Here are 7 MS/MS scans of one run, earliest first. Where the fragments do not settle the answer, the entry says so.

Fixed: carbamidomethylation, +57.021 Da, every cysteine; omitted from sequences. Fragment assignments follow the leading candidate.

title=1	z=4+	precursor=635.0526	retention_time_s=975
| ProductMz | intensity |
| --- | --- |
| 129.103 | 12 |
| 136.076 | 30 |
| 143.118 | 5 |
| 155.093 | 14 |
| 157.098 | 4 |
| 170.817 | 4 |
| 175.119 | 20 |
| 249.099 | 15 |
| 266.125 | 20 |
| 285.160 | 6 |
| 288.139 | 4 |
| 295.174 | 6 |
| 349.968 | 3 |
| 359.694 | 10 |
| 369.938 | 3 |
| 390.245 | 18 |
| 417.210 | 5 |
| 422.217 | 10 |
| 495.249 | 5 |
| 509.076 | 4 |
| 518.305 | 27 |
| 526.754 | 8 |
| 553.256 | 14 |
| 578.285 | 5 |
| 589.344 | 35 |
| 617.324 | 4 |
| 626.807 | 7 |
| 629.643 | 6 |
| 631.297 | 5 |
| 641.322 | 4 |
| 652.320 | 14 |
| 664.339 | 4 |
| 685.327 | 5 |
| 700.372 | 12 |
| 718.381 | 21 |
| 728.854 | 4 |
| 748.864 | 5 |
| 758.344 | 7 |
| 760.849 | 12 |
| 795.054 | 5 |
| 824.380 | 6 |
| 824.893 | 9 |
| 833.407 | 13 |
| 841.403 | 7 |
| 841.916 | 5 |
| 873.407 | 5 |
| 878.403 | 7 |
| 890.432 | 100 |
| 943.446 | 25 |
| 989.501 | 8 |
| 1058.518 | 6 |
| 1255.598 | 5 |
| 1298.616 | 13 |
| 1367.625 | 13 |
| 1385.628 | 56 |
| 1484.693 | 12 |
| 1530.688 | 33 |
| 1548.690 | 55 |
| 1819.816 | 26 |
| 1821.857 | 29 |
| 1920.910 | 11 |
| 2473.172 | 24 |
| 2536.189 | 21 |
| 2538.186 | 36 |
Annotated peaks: [(175.12, "y1 +R"), (390.25, "y3 +SK"), (518.31, "y4 +Q"), (589.34, "y5 +A"), (295.17, "y5 2+"), (718.38, "y6 +E"), (359.69, "y6 2+"), (833.41, "y7 +D"), (417.21, "y7 2+"), (890.43, "y8 +G"), (989.50, "y9 +V"), (495.25, "y9 2+"), (748.86, "y13 2+"), (841.40, "y15 2+ +GQ"), (943.45, "y17 2+ +GM[Oxidation]"), (266.13, "b2 +HQ"), (422.22, "b4 +GV"), (553.26, "b5 +M"), (652.32, "b6 +V"), (1298.62, "b12"), (1385.63, "b13 +S"), (1548.69, "b14 +Y"), (824.38, "b15 2+ +V"), (1819.82, "b17 +GD"), (700.37, "y6-H2O"), (873.41, "y8-NH3"), (249.10, "b2-NH3"), (1367.63, "b13-H2O"), (1484.69, "b14-CH4SO"), (1530.69, "b14-H2O"), (129.10, "internal-GV-CO"), (157.10, "internal-GV"), (288.14, "internal-GVM"), (136.08, "Imm-Y")]
Likeliest peptide: HQGVMVGM[Oxidation]GQK[Methyl]DSYVGDEAQSKR 0.70; HQGVMVGM[Oxidation]GQKD[Methyl]SYVGDEAQSKR 0.15
The fragments leave the site open.

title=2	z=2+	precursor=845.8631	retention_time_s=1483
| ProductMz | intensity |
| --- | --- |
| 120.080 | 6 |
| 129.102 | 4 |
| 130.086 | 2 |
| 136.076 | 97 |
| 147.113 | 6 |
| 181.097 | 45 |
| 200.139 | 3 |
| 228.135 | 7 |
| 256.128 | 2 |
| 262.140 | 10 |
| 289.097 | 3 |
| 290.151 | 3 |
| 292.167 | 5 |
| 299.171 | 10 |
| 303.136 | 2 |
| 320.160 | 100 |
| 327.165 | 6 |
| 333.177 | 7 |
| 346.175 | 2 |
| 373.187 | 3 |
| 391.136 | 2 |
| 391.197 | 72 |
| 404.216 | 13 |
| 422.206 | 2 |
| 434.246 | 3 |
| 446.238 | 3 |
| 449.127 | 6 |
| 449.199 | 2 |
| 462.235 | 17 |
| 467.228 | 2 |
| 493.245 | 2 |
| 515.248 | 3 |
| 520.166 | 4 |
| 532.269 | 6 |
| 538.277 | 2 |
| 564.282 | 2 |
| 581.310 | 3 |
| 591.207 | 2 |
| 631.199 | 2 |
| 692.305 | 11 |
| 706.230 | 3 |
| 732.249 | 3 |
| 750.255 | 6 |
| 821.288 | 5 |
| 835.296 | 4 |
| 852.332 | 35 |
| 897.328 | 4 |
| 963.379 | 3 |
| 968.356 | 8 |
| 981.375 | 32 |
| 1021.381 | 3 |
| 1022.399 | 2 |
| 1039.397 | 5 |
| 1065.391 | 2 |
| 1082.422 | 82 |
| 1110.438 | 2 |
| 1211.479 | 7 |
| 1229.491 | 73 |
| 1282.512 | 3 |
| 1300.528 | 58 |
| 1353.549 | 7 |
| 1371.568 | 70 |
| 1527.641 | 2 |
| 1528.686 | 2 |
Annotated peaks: [(147.11, "y1 +K"), (262.14, "y2 +D"), (333.18, "y3 +A"), (404.22, "y4 +A"), (532.27, "y5 +Q"), (692.31, "y6 +C"), (852.33, "y7 +C"), (981.38, "y8 +E"), (1082.42, "y9 +T"), (1229.49, "y10 +F"), (1300.53, "y11 +A"), (1371.57, "y12 +A"), (320.16, "b2 +YK[Formyl]"), (391.20, "b3 +A"), (462.24, "b4 +A"), (129.10, "y1-H2O"), (130.09, "y1-NH3"), (515.25, "y5-NH3"), (1065.39, "y9-NH3"), (1211.48, "y10-H2O"), (1282.51, "y11-H2O"), (1353.55, "y12-H2O"), (303.14, "b2-NH3"), (373.19, "b3-H2O"), (292.17, "a2"), (200.14, "internal-K[Formyl]A-CO"), (228.14, "internal-K[Formyl]A"), (289.10, "internal-CQ"), (290.15, "internal-AAF"), (299.17, "internal-K[Formyl]AA"), (446.24, "internal-K[Formyl]AAF"), (449.13, "internal-CCQ"), (520.17, "internal-CCQA"), (120.08, "Imm-F"), (136.08, "Imm-Y")]
Likeliest peptide: YK[Formyl]AAFTECCQAADK 0.90

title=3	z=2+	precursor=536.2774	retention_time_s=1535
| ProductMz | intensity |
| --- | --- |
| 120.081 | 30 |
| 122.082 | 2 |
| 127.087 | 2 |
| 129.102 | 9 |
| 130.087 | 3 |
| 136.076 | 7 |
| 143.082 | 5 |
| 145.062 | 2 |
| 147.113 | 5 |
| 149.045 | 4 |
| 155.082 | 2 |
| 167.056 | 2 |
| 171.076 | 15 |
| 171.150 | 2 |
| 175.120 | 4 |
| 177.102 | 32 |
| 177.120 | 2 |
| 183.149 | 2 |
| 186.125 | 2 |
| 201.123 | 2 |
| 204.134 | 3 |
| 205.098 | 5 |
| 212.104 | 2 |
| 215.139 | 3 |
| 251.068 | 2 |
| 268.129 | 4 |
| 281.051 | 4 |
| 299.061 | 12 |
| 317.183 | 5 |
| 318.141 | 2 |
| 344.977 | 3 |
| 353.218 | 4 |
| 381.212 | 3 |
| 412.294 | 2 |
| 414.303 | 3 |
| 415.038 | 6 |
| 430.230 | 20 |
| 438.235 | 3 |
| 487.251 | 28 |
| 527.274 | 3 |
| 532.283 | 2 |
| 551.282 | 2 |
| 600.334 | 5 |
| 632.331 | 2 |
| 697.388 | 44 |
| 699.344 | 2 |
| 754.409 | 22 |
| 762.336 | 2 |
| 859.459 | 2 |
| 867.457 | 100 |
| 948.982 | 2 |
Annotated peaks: [(147.11, "y1 +K"), (204.13, "y2 +G"), (317.18, "y3 +P[Oxidation]"), (430.23, "y4 +P[Oxidation]"), (487.25, "y5 +G"), (600.33, "y6 +L"), (697.39, "y7 +P"), (754.41, "y8 +G"), (867.46, "y9 +P[Oxidation]"), (205.10, "b2 +GF"), (129.10, "y1-H2O"), (130.09, "y1-NH3"), (186.13, "y2-H2O"), (177.10, "a2"), (527.27, "prec-H2O 2+"), (127.09, "internal-GP-CO"), (143.08, "internal-P[Oxidation]G-CO"), (155.08, "internal-GP"), (171.08, "internal-P[Oxidation]G"), (268.13, "internal-P[Oxidation]GP"), (381.21, "internal-P[Oxidation]GPL"), (438.24, "internal-P[Oxidation]GPLG"), (551.28, "internal-P[Oxidation]GPLGP[Oxidation]"), (120.08, "Imm-F")]
Likeliest peptide: GFP[Oxidation]GPLGP[Oxidation]P[Oxidation]GK 0.90

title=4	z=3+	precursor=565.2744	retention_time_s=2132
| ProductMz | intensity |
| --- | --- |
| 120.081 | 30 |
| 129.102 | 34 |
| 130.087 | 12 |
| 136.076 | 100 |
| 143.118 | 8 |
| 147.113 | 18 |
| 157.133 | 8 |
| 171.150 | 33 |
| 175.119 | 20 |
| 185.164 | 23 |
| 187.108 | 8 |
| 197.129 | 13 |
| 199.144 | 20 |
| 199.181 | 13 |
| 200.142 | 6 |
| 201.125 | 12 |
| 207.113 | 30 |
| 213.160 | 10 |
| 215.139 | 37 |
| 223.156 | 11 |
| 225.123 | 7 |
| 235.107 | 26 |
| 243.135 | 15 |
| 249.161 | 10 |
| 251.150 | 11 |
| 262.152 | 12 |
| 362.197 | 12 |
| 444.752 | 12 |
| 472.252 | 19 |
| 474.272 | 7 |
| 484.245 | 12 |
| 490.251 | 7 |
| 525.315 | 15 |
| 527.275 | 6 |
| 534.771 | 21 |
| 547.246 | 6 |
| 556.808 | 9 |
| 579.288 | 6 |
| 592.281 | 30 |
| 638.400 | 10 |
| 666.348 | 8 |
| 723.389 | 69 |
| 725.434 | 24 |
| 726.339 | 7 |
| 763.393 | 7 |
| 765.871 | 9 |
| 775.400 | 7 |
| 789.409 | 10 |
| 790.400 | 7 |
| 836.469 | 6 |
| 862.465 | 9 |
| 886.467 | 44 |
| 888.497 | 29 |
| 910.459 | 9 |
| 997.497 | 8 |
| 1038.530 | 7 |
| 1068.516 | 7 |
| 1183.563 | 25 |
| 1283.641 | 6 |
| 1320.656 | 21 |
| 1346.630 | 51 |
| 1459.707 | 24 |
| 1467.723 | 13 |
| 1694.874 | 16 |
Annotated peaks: [(175.12, "y1 +R"), (262.15, "y2 +S"), (763.39, "y6"), (910.46, "y7 +F"), (997.50, "y8 +S"), (1068.52, "y9 +A"), (534.77, "y9 2+"), (1183.56, "y10 +D"), (592.28, "y10 2+"), (1346.63, "y11 +Y"), (1459.71, "y12 +L"), (765.87, "y13 2+ +A"), (235.11, "b2 +YA"), (490.25, "y8-H2O 2+"), (207.11, "a2"), (120.08, "Imm-F"), (136.08, "Imm-Y")]
Likeliest peptide: YALYDASFETK[Methyl]ESR 0.55; YALYDASFE[Methyl]TKESR 0.15; YALYDASFETKE[Methyl]SR 0.15
The fragments leave the site open.

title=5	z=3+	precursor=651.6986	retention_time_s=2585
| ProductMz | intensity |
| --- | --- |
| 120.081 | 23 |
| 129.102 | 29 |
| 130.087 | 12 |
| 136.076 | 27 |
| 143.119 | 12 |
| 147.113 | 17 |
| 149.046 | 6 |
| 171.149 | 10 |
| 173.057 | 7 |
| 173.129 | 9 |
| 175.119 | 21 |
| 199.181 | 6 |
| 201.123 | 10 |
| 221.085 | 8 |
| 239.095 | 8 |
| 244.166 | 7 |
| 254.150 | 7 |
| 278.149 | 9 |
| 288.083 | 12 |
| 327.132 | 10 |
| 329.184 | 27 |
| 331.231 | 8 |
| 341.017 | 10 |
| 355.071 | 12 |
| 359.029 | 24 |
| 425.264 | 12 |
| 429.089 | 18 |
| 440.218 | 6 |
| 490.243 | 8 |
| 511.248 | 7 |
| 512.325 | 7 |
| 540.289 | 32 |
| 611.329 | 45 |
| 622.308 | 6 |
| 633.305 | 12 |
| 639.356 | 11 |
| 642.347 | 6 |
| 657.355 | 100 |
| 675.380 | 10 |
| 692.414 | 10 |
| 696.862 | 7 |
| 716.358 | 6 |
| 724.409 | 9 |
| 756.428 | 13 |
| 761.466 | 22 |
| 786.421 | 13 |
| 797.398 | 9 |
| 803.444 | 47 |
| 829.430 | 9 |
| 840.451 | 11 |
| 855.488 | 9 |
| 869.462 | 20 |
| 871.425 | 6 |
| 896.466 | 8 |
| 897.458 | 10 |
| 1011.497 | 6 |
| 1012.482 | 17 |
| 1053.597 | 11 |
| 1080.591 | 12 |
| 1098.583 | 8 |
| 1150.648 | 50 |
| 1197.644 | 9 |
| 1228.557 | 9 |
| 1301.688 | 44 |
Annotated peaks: [(147.11, "y1 +K"), (331.23, "y3 +LA"), (657.36, "y7"), (329.18, "y7 2+"), (756.43, "y8 +V"), (855.49, "y9 +V"), (1053.60, "y11 +PT"), (1150.65, "y12 +P"), (512.33, "b5"), (675.38, "b6 +Y"), (803.44, "b7 +Q"), (1098.58, "b10 +PPT"), (1197.64, "b11 +V"), (129.10, "y1-H2O"), (130.09, "y1-NH3"), (201.12, "y2-NH3"), (639.36, "y7-H2O"), (786.42, "b7-NH3"), (1080.59, "b10-H2O"), (173.06, "internal-GD"), (254.15, "internal-VPG"), (327.13, "internal-PGGD"), (511.25, "internal-PGGDLA"), (136.08, "Imm-Y")]
Likeliest peptide: KVGINYQPPTVVPGGDLAK 0.99
Cleavage: one end was not made by the enzyme

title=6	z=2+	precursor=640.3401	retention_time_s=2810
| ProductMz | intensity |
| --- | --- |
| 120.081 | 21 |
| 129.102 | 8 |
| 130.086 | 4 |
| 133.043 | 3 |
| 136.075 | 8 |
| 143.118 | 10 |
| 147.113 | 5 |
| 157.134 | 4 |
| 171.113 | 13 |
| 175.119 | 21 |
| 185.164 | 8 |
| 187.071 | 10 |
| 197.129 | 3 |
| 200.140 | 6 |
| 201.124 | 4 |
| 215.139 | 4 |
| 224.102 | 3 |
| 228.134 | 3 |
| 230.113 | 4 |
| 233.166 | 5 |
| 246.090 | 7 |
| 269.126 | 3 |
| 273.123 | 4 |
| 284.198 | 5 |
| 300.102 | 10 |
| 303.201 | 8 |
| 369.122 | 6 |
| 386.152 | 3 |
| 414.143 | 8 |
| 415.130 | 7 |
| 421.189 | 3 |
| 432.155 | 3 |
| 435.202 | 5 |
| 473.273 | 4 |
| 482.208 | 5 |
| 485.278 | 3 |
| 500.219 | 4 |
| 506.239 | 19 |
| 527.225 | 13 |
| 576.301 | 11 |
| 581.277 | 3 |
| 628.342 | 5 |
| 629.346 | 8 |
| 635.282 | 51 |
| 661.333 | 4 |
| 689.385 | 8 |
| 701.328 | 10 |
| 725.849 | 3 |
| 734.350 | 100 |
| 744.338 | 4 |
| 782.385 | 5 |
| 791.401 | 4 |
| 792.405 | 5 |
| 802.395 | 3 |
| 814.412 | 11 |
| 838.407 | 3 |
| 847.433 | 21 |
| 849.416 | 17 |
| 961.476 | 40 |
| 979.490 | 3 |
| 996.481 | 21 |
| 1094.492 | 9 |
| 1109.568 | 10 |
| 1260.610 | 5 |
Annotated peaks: [(147.11, "y1 +K"), (303.20, "y2 +K[Formyl]"), (576.30, "y5 +SAD"), (689.39, "y6 +L"), (849.42, "y7 +C"), (996.48, "y8 +F"), (1109.57, "y9 +I"), (171.11, "b2 +AV"), (284.20, "b3 +I"), (129.10, "y1-H2O"), (130.09, "y1-NH3"), (143.12, "a2"), (421.19, "internal-IFC"), (120.08, "Imm-F"), (133.04, "Imm-C(cam)")]
Likeliest peptide: AVIFCLSADK[Formyl]K 0.90

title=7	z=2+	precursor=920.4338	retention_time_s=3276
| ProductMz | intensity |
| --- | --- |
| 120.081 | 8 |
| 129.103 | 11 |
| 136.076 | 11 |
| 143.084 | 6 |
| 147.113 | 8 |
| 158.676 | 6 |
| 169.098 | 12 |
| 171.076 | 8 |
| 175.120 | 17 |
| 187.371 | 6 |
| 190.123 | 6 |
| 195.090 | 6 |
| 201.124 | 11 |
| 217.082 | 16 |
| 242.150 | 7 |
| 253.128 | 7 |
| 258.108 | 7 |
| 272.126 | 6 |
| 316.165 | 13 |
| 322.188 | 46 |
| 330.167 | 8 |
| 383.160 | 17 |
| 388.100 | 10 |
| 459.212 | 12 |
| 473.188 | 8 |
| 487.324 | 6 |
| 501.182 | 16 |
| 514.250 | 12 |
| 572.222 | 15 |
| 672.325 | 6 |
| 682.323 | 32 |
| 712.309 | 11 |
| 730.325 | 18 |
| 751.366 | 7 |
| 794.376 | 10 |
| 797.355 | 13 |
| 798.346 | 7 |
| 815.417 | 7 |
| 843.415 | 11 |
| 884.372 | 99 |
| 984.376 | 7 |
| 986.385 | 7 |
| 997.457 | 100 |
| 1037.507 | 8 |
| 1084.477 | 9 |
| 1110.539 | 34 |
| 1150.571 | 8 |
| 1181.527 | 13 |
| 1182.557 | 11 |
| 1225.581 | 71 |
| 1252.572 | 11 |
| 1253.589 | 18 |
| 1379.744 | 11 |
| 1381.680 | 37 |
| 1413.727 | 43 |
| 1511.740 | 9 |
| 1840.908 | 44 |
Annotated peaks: [(175.12, "y1 +R"), (322.19, "y2 +F"), (682.32, "y6"), (797.36, "y7 +D"), (884.37, "y8 +S"), (997.46, "y9 +I"), (1110.54, "y10 +I"), (1225.58, "y11 +D"), (1381.68, "y12 +K[Formyl]"), (217.08, "b2 +TD"), (330.17, "b3 +L"), (459.21, "b4 +E"), (730.33, "b6 +K[Formyl]D"), (843.42, "b7 +I"), (712.31, "b6-H2O"), (815.42, "a7"), (201.12, "internal-IS"), (272.13, "internal-K[Formyl]D"), (514.25, "internal-DLEK[Formyl]"), (120.08, "Imm-F")]
Likeliest peptide: TDLEK[Formyl]DIISDTSGDFR 0.90

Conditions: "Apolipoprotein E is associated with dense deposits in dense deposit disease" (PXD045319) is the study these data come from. organism=Homo sapiens. The peptides result from digestion with trypsin.